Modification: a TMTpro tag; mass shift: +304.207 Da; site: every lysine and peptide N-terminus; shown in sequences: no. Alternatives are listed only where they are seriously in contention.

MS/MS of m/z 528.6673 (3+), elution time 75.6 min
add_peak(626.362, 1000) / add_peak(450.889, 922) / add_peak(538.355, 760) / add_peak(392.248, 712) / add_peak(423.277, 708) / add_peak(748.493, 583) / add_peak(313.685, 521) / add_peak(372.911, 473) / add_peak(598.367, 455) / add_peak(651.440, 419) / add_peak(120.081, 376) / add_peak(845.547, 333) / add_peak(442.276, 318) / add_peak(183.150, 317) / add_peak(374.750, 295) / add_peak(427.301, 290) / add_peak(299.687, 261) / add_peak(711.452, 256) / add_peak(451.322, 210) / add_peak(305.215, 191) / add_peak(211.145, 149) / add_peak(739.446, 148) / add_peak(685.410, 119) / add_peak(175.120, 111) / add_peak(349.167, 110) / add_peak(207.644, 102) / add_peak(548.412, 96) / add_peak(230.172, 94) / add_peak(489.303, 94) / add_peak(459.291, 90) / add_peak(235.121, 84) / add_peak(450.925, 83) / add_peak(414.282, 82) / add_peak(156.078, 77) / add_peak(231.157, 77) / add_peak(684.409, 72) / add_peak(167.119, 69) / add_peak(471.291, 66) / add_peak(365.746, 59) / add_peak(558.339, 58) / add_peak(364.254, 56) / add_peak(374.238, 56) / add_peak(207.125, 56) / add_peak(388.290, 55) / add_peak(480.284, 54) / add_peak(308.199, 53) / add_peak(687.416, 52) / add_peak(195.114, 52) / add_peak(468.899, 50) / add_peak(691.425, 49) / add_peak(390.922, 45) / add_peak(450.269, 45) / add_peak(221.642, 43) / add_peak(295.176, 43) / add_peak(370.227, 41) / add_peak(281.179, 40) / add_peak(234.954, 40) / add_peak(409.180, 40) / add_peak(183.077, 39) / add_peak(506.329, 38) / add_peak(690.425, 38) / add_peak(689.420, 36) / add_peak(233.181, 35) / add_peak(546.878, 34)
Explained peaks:
| m/z | ion |
|---|---|
| 451.322 | y(1) |
| 538.355 | y(2) |
| 651.440 | y(3) |
| 748.493 | y(4) |
| 374.750 | y(4)++ |
| 845.547 | y(5) |
| 423.277 | y(5)++ |
| 392.248 | b(1) |
| 489.303 | b(2) |
| 626.362 | b(3) |
| 313.685 | b(3)++ |
| 739.446 | b(4) |
| 370.227 | b(4)++ |
| 365.746 | y(4)-H2O++ |
| 471.291 | b(2)-H2O |
| 558.339 | b(8)-H2O++ |
| 364.254 | a(1) |
| 598.367 | a(3) |
| 711.452 | a(4) |
| 167.119 | int(PP-CO) |
| 183.150 | int(LP-CO) |
| 195.114 | int(PP) |
| 207.125 | int(PH-CO) |
| 211.145 | int(LP) |
| 235.121 | int(PH) |
| 308.199 | int(LPP) |
| 305.215 | cleaved tag |
Candidate: SPHLPPLSK
Match confidence: firm, 99%
Precursor mass error: +6.8 ppm
Intensity explained: 63%
Backbone bonds with an ion: 8 of 8
Observed mass: 1582.980 Da
Stretches of unproven order: none

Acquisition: Sampled organism(s): Mus musculus. Recorded for this sample: run type: fraction series; material: cerebellum; fraction: 20. The sample was digested using trypsin. How were the spectra acquired? On Orbitrap Exploris 480, using HCD.